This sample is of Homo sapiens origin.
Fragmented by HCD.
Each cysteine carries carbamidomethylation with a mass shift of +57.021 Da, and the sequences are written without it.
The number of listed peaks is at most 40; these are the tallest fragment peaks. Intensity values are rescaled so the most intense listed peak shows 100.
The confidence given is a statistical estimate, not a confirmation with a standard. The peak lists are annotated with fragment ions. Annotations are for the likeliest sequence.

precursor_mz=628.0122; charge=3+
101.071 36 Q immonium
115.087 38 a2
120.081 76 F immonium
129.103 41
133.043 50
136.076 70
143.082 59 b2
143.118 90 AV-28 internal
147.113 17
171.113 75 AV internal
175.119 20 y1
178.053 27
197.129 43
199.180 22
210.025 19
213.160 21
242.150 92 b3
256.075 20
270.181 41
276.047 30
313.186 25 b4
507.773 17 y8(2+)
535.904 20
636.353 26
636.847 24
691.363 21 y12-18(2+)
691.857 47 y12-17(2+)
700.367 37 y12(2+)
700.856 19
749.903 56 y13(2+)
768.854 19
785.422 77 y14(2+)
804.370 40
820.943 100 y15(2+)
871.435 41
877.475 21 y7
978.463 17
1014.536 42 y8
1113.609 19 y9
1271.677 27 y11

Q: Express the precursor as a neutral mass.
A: From (m/z − 1.00728) × 3 we get 1881.015 Da.

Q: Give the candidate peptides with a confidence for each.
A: AAVAAVQSAVHELLEFAR (prob. 99%)

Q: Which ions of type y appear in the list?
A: y1, y7, y8, y9, y11, y12, y13, y14 and y15.